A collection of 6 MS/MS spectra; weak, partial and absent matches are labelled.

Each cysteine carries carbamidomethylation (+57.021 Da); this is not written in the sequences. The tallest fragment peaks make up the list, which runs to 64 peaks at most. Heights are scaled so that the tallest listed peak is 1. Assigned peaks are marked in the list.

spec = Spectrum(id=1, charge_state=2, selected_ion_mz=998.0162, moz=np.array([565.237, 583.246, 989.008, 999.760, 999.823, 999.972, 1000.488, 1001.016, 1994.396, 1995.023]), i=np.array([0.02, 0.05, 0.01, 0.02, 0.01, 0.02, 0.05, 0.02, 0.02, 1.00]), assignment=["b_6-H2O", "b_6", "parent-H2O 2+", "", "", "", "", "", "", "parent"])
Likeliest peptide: HGDSSVPVWSGVNVAGVSLK
Certainty: 0.60

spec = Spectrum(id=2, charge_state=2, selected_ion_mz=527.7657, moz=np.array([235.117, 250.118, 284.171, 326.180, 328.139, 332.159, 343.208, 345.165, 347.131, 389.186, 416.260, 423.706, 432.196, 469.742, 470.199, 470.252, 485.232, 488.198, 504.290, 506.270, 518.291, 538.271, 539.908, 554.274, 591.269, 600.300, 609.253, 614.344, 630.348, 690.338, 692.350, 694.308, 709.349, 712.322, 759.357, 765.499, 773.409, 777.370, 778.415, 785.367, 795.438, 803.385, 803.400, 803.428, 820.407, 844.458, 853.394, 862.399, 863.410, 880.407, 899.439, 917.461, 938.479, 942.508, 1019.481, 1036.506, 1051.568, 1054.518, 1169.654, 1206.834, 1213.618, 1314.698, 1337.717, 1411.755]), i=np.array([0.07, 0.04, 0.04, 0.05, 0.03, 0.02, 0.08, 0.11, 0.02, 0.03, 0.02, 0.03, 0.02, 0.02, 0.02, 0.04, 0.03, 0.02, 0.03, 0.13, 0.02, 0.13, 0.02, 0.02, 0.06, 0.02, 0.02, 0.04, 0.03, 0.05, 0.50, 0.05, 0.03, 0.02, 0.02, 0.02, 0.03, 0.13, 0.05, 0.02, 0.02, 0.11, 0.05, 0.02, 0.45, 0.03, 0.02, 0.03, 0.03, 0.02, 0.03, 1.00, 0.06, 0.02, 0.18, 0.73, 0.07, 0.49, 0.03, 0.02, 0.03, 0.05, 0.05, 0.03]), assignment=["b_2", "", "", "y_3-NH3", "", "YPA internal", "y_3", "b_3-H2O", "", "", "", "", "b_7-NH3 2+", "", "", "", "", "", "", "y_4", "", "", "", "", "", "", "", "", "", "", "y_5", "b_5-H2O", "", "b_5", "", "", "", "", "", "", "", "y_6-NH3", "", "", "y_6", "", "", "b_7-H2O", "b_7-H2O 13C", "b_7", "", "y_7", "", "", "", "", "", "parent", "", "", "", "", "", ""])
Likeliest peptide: HPQWYPAR
Certainty: 0.99
Modifications: none | Calculated mass: 1053.5144 Da | Organism: Mus musculus | Residues whose order the peaks leave open: P6-A7

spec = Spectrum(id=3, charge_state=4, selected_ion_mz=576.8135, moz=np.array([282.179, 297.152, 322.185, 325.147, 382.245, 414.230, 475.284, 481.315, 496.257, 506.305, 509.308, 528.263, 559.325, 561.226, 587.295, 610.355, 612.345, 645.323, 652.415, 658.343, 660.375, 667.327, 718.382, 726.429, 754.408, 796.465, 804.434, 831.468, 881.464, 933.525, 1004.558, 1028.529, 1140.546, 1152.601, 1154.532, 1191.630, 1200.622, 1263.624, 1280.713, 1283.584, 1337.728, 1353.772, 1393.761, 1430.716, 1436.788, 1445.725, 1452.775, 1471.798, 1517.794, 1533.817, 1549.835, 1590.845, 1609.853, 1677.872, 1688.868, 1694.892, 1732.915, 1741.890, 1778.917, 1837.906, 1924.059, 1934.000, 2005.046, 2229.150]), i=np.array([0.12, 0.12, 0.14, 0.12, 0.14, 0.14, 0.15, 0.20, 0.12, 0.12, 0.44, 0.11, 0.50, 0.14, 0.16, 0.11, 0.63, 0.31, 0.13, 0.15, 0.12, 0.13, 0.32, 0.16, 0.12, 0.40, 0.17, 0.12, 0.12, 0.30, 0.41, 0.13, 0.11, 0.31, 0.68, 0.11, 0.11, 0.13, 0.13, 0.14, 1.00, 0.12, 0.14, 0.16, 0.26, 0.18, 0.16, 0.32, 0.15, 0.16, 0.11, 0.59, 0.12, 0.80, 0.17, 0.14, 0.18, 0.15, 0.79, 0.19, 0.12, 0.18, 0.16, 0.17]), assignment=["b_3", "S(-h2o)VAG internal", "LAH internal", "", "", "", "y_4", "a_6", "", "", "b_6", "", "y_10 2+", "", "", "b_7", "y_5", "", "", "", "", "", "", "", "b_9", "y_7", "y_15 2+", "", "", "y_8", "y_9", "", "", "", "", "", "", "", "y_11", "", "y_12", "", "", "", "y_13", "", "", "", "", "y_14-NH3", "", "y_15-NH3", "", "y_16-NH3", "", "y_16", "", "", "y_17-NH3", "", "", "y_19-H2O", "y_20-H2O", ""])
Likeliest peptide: IS(-h2o)VAGVTSGNVGYLAHAIHQVTK
Certainty: 0.45
Close rivals: ISVAGVT(-h2o)SGNVGYLAHAIHQVTK (prob. 0.30); ISVAGVTS(-h2o)GNVGYLAHAIHQVTK (prob. 0.10)
The doubt is over which residue is modified.

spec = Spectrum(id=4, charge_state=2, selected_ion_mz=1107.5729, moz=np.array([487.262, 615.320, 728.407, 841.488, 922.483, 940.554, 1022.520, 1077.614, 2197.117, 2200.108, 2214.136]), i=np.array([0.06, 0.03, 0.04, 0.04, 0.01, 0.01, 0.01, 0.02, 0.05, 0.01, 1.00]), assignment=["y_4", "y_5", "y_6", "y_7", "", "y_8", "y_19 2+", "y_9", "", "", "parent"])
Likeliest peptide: GINSFGFGGSNVHVILQPNTR
Certainty: 0.90
Modifications: none | Calculated mass: 2213.1341 Da | Organism: Mus musculus | Residues whose order the peaks leave open: G1-I2, N3-V12, P18-R21

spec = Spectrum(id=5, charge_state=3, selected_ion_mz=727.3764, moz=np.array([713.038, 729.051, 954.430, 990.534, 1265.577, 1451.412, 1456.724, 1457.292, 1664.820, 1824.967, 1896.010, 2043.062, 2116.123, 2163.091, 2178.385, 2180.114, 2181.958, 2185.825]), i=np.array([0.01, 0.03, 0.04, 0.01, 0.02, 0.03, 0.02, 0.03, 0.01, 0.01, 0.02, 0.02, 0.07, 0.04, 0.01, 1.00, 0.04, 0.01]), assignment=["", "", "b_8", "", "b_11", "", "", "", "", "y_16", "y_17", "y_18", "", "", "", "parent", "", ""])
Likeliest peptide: HM(ox)AIAYNHPDVVSVILEQK
Certainty: 0.75

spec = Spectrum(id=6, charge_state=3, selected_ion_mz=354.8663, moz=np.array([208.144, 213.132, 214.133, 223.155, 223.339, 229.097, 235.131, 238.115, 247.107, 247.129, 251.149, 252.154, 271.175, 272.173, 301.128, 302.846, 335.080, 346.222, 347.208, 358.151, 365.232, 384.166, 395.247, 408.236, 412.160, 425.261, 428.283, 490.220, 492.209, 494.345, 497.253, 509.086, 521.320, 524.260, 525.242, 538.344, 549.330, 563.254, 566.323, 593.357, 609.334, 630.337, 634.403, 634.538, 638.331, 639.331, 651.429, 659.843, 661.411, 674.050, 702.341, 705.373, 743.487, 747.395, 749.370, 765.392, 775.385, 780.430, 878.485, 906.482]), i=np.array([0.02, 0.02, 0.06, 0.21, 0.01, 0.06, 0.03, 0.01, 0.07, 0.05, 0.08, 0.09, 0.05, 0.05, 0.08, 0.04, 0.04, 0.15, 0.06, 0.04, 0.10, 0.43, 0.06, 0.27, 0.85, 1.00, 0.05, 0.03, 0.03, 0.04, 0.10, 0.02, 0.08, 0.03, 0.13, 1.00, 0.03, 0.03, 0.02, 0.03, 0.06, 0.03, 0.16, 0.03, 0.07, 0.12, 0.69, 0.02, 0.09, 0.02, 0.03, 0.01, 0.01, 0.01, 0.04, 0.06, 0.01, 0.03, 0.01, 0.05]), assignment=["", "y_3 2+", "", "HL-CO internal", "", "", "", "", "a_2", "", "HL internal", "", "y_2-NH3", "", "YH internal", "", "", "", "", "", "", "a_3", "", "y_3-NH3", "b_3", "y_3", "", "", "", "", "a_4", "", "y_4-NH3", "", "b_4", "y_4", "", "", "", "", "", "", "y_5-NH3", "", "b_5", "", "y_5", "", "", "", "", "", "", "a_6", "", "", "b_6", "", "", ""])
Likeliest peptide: (pyro)-EYHLLHLR
Certainty: 0.70

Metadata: Sample origin: Mus musculus. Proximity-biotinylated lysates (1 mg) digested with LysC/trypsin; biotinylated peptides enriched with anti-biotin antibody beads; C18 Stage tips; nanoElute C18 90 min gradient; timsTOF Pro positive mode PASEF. The protease used was trypsin. Instrument: timsTOF Pro. Peaks come from MaxQuant's processed lists, in which most multiply charged fragments are given as 1+.